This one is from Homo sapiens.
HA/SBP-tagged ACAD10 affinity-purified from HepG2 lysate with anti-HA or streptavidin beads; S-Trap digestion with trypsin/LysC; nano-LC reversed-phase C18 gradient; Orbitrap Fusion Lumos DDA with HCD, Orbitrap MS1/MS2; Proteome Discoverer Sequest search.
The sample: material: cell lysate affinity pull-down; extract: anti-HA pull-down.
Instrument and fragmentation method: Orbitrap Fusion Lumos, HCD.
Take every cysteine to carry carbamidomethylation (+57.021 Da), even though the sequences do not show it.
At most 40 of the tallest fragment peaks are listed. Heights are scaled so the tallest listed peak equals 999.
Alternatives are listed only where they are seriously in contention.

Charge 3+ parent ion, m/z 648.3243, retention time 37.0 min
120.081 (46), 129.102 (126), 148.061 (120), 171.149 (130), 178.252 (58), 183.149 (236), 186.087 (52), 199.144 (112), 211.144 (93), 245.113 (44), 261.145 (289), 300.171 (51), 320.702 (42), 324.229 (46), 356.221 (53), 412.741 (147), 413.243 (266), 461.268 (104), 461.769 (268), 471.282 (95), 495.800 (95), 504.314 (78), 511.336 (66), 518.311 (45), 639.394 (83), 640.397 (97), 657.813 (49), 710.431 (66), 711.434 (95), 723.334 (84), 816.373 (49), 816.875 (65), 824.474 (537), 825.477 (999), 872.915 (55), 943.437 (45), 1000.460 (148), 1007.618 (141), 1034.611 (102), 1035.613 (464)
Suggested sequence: VVLWMNTVGPYHNRQE (90%)
Molecular formula: C87H131N25O24S | Matched intensity: 15% | Cleavages seen: 7 of 15 | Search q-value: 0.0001 | Protein: Transmembrane 9 superfamily member 3 (TM9SF3, Q9HD45) | Residues: 41-56 | Species: Homo sapiens | Residues whose order the peaks leave open: N6-V8, P10-Q15
Annotated peaks:
m/z 148.06: y(1)
m/z 943.44: y(7)
m/z 1000.46: y(8)
m/z 657.81: y(11)²⁺
m/z 723.33: y(12)²⁺
m/z 816.37: y(13)²⁺
m/z 872.92: y(14)²⁺
m/z 199.14: b(2)
m/z 171.15: a(2)
m/z 816.88: y(13)²⁺+i